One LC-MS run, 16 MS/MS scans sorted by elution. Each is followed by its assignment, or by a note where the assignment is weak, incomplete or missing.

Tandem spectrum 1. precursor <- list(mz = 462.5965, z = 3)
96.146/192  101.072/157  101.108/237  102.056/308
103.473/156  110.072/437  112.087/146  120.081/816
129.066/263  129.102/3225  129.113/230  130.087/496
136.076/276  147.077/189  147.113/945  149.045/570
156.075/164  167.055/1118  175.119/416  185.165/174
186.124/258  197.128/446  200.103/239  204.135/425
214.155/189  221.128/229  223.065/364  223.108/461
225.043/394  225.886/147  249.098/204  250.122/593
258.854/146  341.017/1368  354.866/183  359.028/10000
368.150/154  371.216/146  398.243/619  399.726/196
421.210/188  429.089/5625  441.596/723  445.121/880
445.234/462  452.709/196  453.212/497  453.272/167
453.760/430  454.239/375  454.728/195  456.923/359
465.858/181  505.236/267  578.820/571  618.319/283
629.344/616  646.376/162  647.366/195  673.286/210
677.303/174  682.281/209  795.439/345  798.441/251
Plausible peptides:
* KTSATVGPKAPSGGK (prob. 90%)
Ion assignments:
101.108: a(1)
129.102: y(1)-H2O
130.087: y(1)-NH3
147.113: y(1)
186.124: y(2)-H2O
204.135: y(2)
371.216: y(8) 2+
399.726: y(9) 2+
456.923: precursor-NH3 3+
578.820: y(13) 2+
629.344: y(14) 2+
798.441: y(9)

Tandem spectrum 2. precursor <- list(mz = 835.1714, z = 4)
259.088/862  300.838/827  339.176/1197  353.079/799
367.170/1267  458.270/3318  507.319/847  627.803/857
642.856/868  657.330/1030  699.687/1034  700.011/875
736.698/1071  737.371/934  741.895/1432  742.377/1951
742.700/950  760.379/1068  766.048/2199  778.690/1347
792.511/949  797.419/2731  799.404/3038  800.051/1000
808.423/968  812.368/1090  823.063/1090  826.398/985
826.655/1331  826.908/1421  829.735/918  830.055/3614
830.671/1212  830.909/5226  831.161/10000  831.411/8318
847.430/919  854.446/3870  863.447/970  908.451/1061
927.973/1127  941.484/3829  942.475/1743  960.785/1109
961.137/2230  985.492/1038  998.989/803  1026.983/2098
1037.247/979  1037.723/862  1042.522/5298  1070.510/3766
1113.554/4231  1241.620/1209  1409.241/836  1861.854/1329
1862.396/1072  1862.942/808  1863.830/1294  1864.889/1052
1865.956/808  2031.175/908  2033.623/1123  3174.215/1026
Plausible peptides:
* GPPRPRPAPAVGEAEDKENQQATSGPNQPSVR (prob. 90%)
Ion assignments:
458.270: y(4)
699.687: b(20) 3+
741.895: b(15) 2+
742.377: y(14) 2+
766.048: b(22) 3+
797.419: y(7)
799.404: b(16) 2+
830.671: precursor-H2O 4+
830.909: precursor-NH3 4+
831.161: precursor-NH3 4+ isotope
831.411: precursor-NH3 4+ 2nd isotope
854.446: y(8)
863.447: b(17) 2+
927.973: b(18) 2+
941.484: y(9)
1042.522: y(10)
1113.554: y(11)
1241.620: y(12)

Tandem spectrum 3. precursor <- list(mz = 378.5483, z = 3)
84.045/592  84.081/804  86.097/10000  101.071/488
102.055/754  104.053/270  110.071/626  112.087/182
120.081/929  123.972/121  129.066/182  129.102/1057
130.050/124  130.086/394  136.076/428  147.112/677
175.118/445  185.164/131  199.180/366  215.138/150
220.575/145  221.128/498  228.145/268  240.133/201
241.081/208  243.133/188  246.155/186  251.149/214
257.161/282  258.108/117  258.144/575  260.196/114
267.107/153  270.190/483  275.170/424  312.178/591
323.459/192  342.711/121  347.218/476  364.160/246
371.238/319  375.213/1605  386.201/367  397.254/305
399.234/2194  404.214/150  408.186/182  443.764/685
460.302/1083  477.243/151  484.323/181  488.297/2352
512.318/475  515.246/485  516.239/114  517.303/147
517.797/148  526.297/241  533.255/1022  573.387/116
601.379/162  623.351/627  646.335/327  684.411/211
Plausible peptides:
* RAFLIEEQK (prob. 99%)
Ion assignments:
84.045: imm(E-H2O)
84.081: imm(K-NH3)
86.097: imm(L/I)
101.071: imm(Q)
102.055: imm(E)
112.087: imm(R-NH3)
120.081: imm(F)
129.102: y(1)-H2O
130.086: y(1)-NH3
147.112: y(1)
215.138: int IE-CO
228.145: b(2)
243.133: int IE
257.161: y(2)-H2O
258.108: int EQ
258.144: y(2)-NH3
275.170: y(2)
347.218: a(3)
375.213: b(3)
386.201: y(3)-H2O
404.214: y(3)
460.302: a(4)
488.297: b(4)
515.246: y(4)-H2O
533.255: y(4)
573.387: a(5)
601.379: b(5)
646.335: y(5)
Probably mixed in: RLELPEHLK (3+, m/z 378.89): y(2) 260.196, b(2) 270.190, y(3) 397.254, b(3) 399.234, b(4) 512.318, y(4) 526.297, y(5) 623.351

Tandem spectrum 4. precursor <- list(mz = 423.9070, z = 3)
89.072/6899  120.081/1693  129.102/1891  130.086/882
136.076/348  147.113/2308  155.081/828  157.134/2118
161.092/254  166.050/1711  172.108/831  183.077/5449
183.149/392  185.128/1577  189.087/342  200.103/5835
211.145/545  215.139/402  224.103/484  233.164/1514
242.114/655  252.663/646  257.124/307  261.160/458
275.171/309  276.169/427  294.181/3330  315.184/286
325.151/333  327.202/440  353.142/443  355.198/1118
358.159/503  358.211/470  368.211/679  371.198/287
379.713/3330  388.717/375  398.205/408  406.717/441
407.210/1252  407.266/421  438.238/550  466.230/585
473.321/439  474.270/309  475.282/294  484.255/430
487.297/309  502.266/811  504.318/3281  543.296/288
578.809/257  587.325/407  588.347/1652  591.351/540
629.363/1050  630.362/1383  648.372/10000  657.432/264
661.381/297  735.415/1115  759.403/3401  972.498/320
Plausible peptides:
* IALEDVPEKQK (prob. 90%)
Ion assignments:
129.102: y(1)-H2O
130.086: y(1)-NH3
147.113: y(1)
157.134: a(2)
185.128: b(2)
275.171: y(2)
315.184: y(5) 2+
543.296: y(9) 2+
578.809: y(10) 2+
629.363: y(5)
972.498: y(8)

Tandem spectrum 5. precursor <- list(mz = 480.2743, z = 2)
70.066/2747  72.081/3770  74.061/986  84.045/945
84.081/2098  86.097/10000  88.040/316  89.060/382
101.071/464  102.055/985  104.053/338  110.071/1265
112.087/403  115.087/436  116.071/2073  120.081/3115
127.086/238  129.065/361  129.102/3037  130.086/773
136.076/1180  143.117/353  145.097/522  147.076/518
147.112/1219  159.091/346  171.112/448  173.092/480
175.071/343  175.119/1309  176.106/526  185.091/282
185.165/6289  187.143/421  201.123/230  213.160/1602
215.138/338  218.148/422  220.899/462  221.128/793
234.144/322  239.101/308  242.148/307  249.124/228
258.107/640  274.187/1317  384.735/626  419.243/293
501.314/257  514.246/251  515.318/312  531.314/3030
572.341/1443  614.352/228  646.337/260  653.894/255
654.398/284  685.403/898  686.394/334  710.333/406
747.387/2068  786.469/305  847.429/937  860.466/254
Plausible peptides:
* VITDPSLSK (prob. 99%)
Ion assignments:
70.066: imm(P)
72.081: imm(V)
74.061: imm(T)
84.081: imm(K-NH3)
86.097: imm(L/I)
88.040: imm(D)
129.102: y(1)-H2O
130.086: y(1)-NH3
147.112: y(1)
185.091: int PS
185.165: a(2)
187.143: int IT-CO
201.123: int SL
213.160: b(2)
215.138: int IT
234.144: y(2)
531.314: y(5)
646.337: y(6)
747.387: y(7)
860.466: y(8)

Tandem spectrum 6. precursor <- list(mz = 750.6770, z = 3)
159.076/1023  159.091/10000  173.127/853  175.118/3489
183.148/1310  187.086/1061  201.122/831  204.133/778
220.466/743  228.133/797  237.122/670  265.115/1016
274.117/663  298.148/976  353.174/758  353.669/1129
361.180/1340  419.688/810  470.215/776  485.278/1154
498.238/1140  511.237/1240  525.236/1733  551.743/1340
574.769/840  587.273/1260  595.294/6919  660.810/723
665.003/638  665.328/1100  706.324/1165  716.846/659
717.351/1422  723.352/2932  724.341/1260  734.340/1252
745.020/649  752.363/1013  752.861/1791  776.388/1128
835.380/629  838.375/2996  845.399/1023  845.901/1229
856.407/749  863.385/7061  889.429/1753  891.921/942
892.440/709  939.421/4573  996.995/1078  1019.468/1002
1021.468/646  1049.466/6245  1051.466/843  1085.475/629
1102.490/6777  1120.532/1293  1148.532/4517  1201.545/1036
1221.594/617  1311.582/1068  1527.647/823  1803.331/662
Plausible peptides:
* VSREDFEWVYTDQPHADR (prob. 99%)
Ion assignments:
159.091: imm(W)
175.118: y(1)
237.122: int YT-CO
265.115: int YT
298.148: y(5) 2+
353.174: y(6)-H2O 2+
353.669: y(6)-NH3 2+
361.180: y(3)
419.688: y(7) 2+
470.215: y(8) 2+
498.238: y(4)
525.236: b(8) 2+
551.743: y(9) 2+
574.769: b(9) 2+
587.273: b(5)
595.294: y(5)
706.324: y(6)-NH3
723.352: y(6)
734.340: b(6)
838.375: y(7)
863.385: b(7)
939.421: y(8)
1021.468: a(8)
1049.466: b(8)
1085.475: y(9)-NH3
1102.490: y(9)
1120.532: a(9)
1148.532: b(9)
1201.545: y(10)
1311.582: b(10)
1527.647: b(12)

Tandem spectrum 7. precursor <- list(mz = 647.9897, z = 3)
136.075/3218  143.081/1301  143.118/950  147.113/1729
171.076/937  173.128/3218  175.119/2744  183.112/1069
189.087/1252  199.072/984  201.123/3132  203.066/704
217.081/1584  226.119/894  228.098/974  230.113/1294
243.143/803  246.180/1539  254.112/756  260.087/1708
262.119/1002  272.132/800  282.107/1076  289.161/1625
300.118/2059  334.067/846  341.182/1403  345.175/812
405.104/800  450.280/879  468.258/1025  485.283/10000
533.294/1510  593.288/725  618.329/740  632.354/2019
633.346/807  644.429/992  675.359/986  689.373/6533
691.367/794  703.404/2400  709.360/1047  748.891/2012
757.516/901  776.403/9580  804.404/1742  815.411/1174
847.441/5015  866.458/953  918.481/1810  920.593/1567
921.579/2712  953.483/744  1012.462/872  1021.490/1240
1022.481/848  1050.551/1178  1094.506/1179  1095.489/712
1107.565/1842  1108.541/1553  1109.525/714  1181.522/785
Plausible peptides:
* [Acetyl]-SSTQFNKGPSYGLSAEVK (prob. 99%)
Ion assignments:
136.075: imm(Y)
147.113: y(1)
189.087: a(2)
199.072: b(2)-H2O
217.081: b(2)
246.180: y(2)
300.118: b(3)-H2O
533.294: y(5)
618.329: y(12) 2+
675.359: y(13) 2+
703.404: y(7)
748.891: y(14) 2+
804.404: y(15)-NH3 2+
866.458: y(8)
953.483: y(9)
1050.551: y(10)
1107.565: y(11)

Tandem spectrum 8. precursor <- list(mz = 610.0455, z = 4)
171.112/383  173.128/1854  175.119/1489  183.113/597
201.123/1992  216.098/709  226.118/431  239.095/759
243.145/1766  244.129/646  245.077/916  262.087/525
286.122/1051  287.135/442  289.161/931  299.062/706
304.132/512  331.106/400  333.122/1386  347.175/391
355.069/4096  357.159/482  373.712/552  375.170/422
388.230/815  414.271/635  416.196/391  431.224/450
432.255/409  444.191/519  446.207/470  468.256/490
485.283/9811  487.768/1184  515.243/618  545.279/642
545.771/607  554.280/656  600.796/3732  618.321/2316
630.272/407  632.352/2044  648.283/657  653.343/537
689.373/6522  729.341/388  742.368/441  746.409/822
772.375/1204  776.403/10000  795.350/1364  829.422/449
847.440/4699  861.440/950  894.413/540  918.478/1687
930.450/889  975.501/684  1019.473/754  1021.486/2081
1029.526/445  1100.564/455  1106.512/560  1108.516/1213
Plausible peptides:
* KDSETSFVPTNMAVNYVQHNR (prob. 90%)
Ion assignments:
175.119: y(1)
226.118: b(2)-H2O
244.129: b(2)
289.161: y(2)
554.280: y(4)
630.272: b(6)-H2O
648.283: b(6)
653.343: y(5)
772.375: y(13) 2+
795.350: b(7)
894.413: b(8)
930.450: y(7)
1029.526: y(8)
1100.564: y(9)

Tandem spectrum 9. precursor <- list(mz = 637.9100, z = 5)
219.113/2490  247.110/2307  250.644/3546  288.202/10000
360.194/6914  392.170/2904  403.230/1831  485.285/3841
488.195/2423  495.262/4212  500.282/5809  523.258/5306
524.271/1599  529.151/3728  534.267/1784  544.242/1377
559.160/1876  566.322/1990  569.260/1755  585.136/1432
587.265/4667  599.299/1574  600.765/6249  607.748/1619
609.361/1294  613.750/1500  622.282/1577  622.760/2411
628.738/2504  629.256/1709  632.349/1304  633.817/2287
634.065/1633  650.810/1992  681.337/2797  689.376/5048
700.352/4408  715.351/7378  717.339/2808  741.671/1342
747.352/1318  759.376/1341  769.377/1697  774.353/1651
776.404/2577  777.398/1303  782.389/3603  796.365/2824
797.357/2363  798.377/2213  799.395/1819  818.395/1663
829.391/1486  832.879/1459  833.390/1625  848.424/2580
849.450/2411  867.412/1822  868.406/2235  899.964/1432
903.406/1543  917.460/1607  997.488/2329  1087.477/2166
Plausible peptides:
* TPSSDVLVFDYTKHPAKPDPSGECNPDLR (prob. 90%)
Ion assignments:
250.644: y(4) 2+
288.202: y(2)
403.230: y(3)
488.195: b(5)
500.282: y(4)
544.242: y(10) 2+
569.260: b(6)-H2O
587.265: b(6)
599.299: int PSSDVL
700.352: b(7)
717.339: y(6)
747.352: y(20) 3+
796.365: y(21) 3+
798.377: y(15) 2+
829.391: y(22) 3+
903.406: y(8)
1087.477: y(10)

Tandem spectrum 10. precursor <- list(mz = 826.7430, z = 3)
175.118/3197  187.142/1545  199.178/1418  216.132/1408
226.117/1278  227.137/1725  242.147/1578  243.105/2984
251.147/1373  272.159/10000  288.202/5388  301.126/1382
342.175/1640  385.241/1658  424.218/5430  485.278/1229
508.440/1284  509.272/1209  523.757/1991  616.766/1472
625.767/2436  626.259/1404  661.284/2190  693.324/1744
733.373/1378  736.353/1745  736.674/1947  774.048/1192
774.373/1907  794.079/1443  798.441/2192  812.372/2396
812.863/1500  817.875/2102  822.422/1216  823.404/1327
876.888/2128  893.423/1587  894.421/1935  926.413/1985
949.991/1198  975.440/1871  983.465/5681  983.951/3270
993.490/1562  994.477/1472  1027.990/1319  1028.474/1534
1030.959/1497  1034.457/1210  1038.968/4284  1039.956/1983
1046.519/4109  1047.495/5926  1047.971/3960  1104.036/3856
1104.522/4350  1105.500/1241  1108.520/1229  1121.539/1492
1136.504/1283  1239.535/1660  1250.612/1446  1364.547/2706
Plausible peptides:
* SAIIQNVEKQEGGWWRGDYGGK (prob. 60%)
Ion assignments:
272.159: b(3)
301.126: int GGW
342.175: int QNV
385.241: b(4)
424.218: y(4)
736.353: y(19) 3+
774.048: y(20) 3+
812.372: y(14) 2+
983.465: y(17) 2+
1027.990: b(18) 2+
1038.968: y(18)-NH3 2+
1047.495: y(18) 2+
1104.036: y(19) 2+

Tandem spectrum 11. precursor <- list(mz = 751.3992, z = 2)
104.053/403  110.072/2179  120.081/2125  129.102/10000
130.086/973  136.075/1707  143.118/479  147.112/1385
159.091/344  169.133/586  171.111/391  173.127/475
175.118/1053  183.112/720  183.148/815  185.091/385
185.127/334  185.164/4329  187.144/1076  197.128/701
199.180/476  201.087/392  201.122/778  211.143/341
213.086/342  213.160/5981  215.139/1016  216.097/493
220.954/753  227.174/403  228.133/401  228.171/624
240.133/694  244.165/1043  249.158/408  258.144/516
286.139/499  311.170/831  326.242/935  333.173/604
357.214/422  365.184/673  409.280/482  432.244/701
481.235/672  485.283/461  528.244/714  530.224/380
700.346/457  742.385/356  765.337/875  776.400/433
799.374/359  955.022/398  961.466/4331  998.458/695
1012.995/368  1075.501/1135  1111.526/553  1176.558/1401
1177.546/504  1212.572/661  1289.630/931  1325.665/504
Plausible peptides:
* IVLTNPVCTEVGEK (prob. 99%)
Ion assignments:
129.102: y(1)-H2O
130.086: y(1)-NH3
147.112: y(1)
185.164: a(2)
213.160: b(2)
258.144: y(2)-H2O
286.139: int EVG
311.170: int NPV
326.242: b(3)
333.173: y(3)
409.280: b(4)-H2O
432.244: y(4)
481.235: y(9) 2+
530.224: int PVCTE
742.385: precursor-H2O 2+
765.337: y(7)
961.466: y(9)
1075.501: y(10)
1176.558: y(11)
1289.630: y(12)

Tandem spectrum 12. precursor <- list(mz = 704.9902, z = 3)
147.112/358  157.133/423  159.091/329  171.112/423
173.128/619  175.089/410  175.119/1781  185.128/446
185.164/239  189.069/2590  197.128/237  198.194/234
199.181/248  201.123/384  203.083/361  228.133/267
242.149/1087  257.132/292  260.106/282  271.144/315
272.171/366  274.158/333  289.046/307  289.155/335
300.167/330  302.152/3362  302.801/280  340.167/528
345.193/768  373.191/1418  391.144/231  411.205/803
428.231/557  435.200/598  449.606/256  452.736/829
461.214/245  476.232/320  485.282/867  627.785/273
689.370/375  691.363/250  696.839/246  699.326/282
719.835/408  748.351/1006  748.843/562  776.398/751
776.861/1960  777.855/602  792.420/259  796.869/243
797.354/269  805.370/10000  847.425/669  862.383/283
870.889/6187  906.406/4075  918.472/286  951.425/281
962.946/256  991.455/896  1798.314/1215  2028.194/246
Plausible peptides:
* MGLAMGGGGGASFDRAIEMER (prob. 99%)
Ion assignments:
157.133: int LA-CO
171.112: int GL
175.089: int AM-CO
175.119: y(1)
185.128: int LA
189.069: b(2)
203.083: int AM
242.149: int GLA
260.106: int AMG
274.158: a(3)
302.152: b(3)
345.193: a(4)
373.191: b(4)
435.200: y(3)
452.736: y(7) 2+
699.326: precursor-NH3 3+
719.835: y(13) 2+
748.351: y(6)
776.861: y(15) 2+
796.869: y(16)-NH3 2+
805.370: y(16) 2+
862.383: y(17)-NH3 2+
870.889: y(17) 2+
906.406: y(18) 2+
962.946: y(19) 2+
991.455: y(20) 2+

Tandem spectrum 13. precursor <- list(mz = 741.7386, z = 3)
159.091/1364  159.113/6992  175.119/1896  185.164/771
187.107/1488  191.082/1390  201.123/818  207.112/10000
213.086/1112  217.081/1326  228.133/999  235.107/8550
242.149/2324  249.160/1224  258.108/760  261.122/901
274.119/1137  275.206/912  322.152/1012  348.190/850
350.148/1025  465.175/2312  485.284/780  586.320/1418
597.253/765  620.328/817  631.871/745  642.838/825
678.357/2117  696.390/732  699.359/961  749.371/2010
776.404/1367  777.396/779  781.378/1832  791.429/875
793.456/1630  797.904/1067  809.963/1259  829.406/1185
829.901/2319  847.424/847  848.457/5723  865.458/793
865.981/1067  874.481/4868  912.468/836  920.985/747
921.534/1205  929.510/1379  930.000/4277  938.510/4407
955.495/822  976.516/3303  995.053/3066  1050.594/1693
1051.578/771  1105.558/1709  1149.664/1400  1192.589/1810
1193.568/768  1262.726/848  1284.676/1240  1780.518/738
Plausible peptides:
* AYIQENLELVEKGFSNLKK (prob. 99%)
Ion assignments:
207.112: a(2)
228.133: int NL
235.107: b(2)
242.149: int IQ
258.108: int QE
275.206: y(2)
348.190: b(3)
631.871: y(11) 2+
696.390: y(12) 2+
793.456: y(7)
809.963: y(14) 2+
865.981: y(15)-NH3 2+
874.481: y(15) 2+
921.534: y(8)
929.510: y(16)-H2O 2+
930.000: y(16)-NH3 2+
938.510: y(16) 2+
995.053: y(17) 2+
1050.594: y(9)
1149.664: y(10)
1262.726: y(11)

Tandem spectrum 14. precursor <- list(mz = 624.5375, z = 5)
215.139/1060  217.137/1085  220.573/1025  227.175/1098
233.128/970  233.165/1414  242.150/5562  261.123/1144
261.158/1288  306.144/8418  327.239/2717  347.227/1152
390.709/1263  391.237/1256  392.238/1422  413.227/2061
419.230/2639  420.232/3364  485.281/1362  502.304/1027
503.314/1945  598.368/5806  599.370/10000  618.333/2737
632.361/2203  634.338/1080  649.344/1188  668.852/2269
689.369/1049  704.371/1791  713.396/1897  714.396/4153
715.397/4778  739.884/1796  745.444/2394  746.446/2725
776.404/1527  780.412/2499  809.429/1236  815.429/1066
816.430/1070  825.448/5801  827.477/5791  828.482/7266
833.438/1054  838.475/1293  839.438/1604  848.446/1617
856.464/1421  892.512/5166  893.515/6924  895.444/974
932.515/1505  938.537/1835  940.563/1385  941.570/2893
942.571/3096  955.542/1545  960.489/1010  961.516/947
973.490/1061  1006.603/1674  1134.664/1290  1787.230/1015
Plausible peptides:
* KLISPESTVMLLEAQAATGGIIDPHRNEK (prob. 90%)
Ion assignments:
390.709: y(6) 2+
420.232: b(8)-NH3 2+
618.333: y(11) 2+
668.852: y(12) 2+
704.371: y(13) 2+
739.884: y(14) 2+
780.412: y(6)
828.482: a(8)
838.475: b(8)-H2O
839.438: y(16) 2+
856.464: b(8)
895.444: y(7)
938.537: b(9)-NH3
955.542: b(9)
960.489: y(18) 2+

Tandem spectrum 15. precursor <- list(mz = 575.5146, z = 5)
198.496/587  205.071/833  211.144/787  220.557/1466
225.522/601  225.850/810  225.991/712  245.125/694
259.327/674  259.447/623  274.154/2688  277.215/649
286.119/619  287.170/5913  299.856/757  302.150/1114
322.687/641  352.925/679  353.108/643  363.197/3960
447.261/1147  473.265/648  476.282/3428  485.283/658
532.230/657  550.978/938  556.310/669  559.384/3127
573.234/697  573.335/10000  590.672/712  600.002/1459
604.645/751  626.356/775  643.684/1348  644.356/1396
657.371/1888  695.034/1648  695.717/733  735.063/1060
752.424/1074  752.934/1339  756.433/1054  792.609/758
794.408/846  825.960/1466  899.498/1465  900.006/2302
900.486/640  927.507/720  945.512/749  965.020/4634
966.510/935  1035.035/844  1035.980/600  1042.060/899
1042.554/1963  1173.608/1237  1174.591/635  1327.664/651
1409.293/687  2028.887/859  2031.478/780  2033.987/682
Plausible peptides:
* KLAVNMVPFPRLHFFMPGFAPLTSR (prob. 99%)
Ion assignments:
211.144: int PL
245.125: y(2)-NH3
286.119: int MPG
287.170: y(5) 2+
302.150: int PGF
322.687: y(6) 2+
363.197: y(3)
473.265: y(9) 2+
476.282: y(4)
550.978: b(14) 3+
556.310: y(5)-NH3
573.335: y(5)
600.002: b(15) 3+
626.356: y(6)-H2O
643.684: b(16) 3+
657.371: b(6)
695.034: b(18) 3+
752.424: b(13) 2+
756.433: b(7)
825.960: b(14) 2+
899.498: b(15) 2+
900.006: b(15) 2+ isotope
900.486: b(24) 3+
927.507: y(9)-H2O
945.512: y(9)
965.020: b(16) 2+
1042.060: b(18) 2+
1042.554: b(18) 2+ isotope
1174.591: y(20) 2+

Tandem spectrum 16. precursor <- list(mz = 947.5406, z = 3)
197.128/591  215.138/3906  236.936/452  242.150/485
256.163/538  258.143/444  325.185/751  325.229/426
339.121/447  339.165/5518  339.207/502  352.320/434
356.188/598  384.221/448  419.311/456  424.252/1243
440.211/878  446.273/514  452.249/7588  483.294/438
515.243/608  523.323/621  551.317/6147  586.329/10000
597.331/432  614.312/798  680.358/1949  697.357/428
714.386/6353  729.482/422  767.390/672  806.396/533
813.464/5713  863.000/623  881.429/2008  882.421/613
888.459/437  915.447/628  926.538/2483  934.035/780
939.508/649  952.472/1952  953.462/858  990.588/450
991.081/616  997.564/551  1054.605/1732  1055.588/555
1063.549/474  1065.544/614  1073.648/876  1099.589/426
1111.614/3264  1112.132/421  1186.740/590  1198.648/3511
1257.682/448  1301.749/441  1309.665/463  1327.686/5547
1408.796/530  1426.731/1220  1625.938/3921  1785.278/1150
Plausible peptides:
* TIIGSFNGALAAVPVQDLGSTVIKEVLK (prob. 90%)
Ion assignments:
197.128: b(2)-H2O
215.138: b(2)
242.150: int GAL
256.163: int ALA
258.143: int IGS
325.185: int PVQ
356.188: int NGAL
424.252: int VPVQ
440.211: int PVQD
729.482: y(6)
813.464: y(15) 2+
863.000: y(16) 2+
934.035: y(18) 2+
990.588: y(19) 2+
991.081: y(19) 2+ isotope
1054.605: y(21) 2+
1073.648: y(10)
1099.589: b(12)-NH3
1111.614: y(22) 2+
1186.740: y(11)
1198.648: b(13)-NH3
1301.749: y(12)
1625.938: y(15)

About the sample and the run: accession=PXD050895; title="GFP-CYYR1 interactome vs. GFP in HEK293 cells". organism=Homo sapiens. GFP-Trap pull-down from transfected HEK293 lysates, on-bead trypsin/LysC digestion, C18 StageTip desalting; nanoLC (50 cm C18, 91 min gradient) on Q Exactive HF-X, data-dependent top-20 HCD, label-free quantification. Conditions of this sample: strain: HEK293; material: cell lysate; extract: GFP-Trap affinity pull-down. The digesting enzyme was trypsin. These are HCD spectra acquired on Q Exactive HF-X.